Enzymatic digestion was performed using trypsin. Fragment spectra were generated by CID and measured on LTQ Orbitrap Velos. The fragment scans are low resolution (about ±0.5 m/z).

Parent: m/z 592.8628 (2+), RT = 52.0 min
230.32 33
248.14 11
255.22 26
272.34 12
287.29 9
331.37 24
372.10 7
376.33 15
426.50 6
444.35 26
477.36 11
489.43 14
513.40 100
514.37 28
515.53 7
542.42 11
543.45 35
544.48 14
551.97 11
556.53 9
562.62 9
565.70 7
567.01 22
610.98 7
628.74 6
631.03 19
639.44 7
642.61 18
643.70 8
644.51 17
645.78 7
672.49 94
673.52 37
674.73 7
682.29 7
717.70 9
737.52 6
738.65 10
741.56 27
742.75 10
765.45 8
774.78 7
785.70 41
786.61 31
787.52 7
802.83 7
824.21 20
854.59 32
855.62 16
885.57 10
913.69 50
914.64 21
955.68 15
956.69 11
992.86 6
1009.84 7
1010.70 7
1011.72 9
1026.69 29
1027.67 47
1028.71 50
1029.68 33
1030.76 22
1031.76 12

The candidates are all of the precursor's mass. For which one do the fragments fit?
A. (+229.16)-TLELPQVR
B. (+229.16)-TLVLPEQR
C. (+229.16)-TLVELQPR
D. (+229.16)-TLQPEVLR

C, namely (+229.16)-TLVELQPR. Counting the matched b and y ions gives 5 for A, 7 for B, 12 for C and 5 for D.

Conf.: firm, 99%
Identified fragments: 272.34 [y2] | 513.40 [y4] | 741.56 [y6] | 854.59 [y7] | 331.37 [b1] | 444.35 [b2] | 543.45 [b3] | 672.49 [b4] | 785.70 [b5] | 913.69 [b6] | 1010.70 [b7] | 255.22 [y2-NH3] | 426.50 [b2-H2O] | 644.51 [a4] | 514.37 [y4 isotope] | 544.48 [b3 isotope] | 673.52 [b4 isotope] | 742.75 [y6 isotope] | 855.62 [y7 isotope] | 914.64 [b6 isotope]